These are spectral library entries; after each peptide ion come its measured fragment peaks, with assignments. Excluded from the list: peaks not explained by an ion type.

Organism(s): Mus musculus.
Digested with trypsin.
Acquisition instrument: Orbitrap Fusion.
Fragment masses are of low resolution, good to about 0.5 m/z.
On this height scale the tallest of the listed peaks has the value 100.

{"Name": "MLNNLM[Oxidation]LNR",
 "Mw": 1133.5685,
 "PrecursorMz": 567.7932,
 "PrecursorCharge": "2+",
 "peakList": [[175.12, 26, "y1"], [217.08, 17, "a2"], [227.07, 28, "b2-H2O"], [245.08, 44, "b2"], [385.22, 5, "y3-NH3"], [402.25, 38, "y3"], [403.25, 4, "y3 M+1"], [455.18, 23, "b4-H2O"], [473.19, 30, "b4"], [474.19, 5, "b4 M+1"], [532.29, 5, "y4-NH3"], [549.31, 100, "y4"], [550.32, 25, "y4 M+1"], [586.27, 6, "b5"], [662.40, 92, "y5"], [663.40, 24, "y5 M+1"], [759.41, 6, "y6-NH3"], [890.51, 25, "y7"], [891.51, 12, "y7 M+1"]]}
Chance of being right: 0.99